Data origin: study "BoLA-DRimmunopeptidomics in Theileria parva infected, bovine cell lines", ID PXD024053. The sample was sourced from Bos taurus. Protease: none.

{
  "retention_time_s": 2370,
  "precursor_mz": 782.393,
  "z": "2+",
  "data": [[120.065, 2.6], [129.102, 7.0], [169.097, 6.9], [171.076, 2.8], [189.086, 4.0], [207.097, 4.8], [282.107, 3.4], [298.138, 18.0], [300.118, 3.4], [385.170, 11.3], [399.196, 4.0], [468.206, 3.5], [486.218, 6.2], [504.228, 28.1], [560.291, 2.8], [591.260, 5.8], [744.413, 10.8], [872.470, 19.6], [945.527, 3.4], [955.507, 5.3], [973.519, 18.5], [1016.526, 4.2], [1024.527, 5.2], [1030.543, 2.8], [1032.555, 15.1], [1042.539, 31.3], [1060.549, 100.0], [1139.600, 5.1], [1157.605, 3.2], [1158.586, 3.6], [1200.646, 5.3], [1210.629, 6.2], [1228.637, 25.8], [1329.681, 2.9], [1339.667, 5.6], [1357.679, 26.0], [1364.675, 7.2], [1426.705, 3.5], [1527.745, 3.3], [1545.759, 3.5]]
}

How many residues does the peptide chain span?
Residues: 15.

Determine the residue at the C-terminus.
It is threonine (T).

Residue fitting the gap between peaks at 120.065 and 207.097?
With a residue mass of 87.032, serine (S) matches the gap of 87.032.

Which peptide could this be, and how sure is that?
{"AQGFRALQTSPAEST": "high, 99%"}

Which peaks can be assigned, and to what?
y_1 120.065
internal-PA 169.097
y_2-H2O 189.086
y_2 207.097
internal-PAE 298.138
internal-SPAE 385.170
y_5-H2O 486.218
y_5 504.228
b_5 560.291
y_6 591.260
b_7 744.413
b_8 872.470
a_9 945.527
b_9-H2O 955.507
b_9 973.519
a_10 1032.555
b_10-H2O 1042.539
b_10 1060.549
b_11-H2O 1139.600
b_11 1157.605
a_12 1200.646
b_12-H2O 1210.629
b_12 1228.637
a_13 1329.681
b_13-H2O 1339.667
b_13 1357.679
y_13 1364.675
b_14-H2O 1426.705

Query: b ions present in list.
b5, b7, b8, b9, b10, b11, b12 and b13.

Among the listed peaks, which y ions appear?
y1, y2, y5, y6 and y13.

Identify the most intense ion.
Peak m/z 1060.549 -> b_10: the first 10 residues (AQGFRALQTS), charge 1+.

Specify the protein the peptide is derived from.
Interleukin-2 receptor subunit alpha (IL2RA, P12342), residues 153 to 167.